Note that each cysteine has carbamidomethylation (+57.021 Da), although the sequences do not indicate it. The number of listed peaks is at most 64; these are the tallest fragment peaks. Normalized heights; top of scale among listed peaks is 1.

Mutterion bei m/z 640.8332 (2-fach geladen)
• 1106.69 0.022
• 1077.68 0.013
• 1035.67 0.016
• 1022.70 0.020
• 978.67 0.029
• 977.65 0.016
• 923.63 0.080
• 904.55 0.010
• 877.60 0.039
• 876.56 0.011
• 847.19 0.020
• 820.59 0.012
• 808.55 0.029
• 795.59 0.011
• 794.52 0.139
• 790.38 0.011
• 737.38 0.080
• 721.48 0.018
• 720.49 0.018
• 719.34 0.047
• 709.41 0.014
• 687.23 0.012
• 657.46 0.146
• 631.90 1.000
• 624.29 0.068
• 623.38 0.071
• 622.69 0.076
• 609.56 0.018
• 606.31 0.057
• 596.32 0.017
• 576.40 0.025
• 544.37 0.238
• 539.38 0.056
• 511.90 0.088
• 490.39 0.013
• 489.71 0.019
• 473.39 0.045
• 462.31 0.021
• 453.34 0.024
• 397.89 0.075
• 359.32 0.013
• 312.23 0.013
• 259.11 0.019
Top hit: EEVEHIANLAR
Estimated confidence: almost certain
Mods: none | Mass error: -0.2 ppm | Matched intensity: 80% | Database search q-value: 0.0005 | Measured neutral mass: 1279.652 Da
Fragment annotation: 359.32 [y3], 473.39 [y4], 544.37 [y5], 657.46 [y6], 794.52 [y7], 397.89 [y7^2+], 923.63 [y8], 462.31 [y8^2+], 511.90 [y9^2+], 576.40 [y10^2+], 624.29 [b5], 737.38 [b6], 808.55 [b7], 1106.69 [b10], 606.31 [b5-H2O], 719.34 [b6-H2O], 631.90 [precursor-H2O^2+], 720.49 [b6-H2O 13C], 795.59 [y7 13C]

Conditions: The sample is from Staphylococcus aureus subsp. aureus str. Newman. The sample: strain: Newman; material: cells; medium: chemically defined medium without methionine; treatment: methionine addition after methionine deprivation; dose: 10 mM methionine. For digestion, trypsin was used. MS2 resolution: low (0.5 m/z tolerance).